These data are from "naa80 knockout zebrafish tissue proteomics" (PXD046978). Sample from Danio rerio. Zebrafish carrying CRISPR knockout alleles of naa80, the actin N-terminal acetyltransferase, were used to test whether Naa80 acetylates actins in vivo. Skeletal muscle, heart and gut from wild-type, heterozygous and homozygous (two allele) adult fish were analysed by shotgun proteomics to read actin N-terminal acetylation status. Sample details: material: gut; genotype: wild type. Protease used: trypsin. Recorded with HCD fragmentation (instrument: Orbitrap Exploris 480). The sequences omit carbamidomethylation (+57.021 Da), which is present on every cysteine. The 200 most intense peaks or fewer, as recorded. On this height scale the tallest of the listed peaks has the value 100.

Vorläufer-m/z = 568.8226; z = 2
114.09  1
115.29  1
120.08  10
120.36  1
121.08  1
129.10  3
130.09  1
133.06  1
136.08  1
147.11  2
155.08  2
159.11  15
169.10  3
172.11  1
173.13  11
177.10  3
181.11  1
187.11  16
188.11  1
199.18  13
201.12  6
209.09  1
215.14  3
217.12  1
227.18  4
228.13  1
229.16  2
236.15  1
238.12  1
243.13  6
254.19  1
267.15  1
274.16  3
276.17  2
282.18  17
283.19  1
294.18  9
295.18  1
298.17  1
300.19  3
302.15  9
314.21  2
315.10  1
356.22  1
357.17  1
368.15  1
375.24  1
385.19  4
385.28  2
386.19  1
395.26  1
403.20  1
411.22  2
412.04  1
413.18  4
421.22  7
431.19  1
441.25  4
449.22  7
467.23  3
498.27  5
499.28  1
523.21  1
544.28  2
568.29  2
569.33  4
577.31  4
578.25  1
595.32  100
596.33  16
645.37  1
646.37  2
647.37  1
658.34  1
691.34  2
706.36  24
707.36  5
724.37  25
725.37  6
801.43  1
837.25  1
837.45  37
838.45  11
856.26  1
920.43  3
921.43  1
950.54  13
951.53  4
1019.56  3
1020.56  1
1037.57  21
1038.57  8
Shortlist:
1. VSIIEPGFFK | near certain
Mods: none
Molecular formula: C56H85N11O14
Matched intensity: 85%
Backbone bonds with an ion: 9 of 9
Measured neutral mass: 1135.631 Da
Peak labels: y5 at 595.32 | y7 at 837.45 | y6 at 724.37 | y6-H2O at 706.36 | y9 at 1037.57 | b3-H2O at 282.18 | b2 at 187.11 | y5 isotope at 596.33 | a2 at 159.11 | y8 at 950.54 | internal II-CO at 199.18 | internal SI-CO at 173.13 | y7 isotope at 838.45 | imm F at 120.08 | internal PGF at 302.15 | y2 at 294.18 | y9 isotope at 1038.57 | internal PGFF at 449.22 | y6 isotope at 725.37 | internal IE at 243.13 | internal SI at 201.12 | y6-H2O isotope at 707.36 | y4 at 498.27 | internal II at 227.18 | y3 at 441.25 | b3 at 300.19 | internal IE-CO at 215.14 | b2-H2O at 169.10 | y9-H2O at 1019.56 | y1-H2O at 129.10 | internal PG at 155.08 | internal SII at 314.21 | y1 at 147.11 | y2-H2O at 276.17 | b3-H2O isotope at 283.19 | y5²⁺ at 298.17 | imm F isotope at 121.08 | internal EPGF at 431.19 | b2 isotope at 188.11 | y9-H2O isotope at 1020.56 | y2 isotope at 295.18 | y1-NH3 at 130.09 | y4 isotope at 499.28 | b4-H2O at 395.26 | internal IIE at 356.22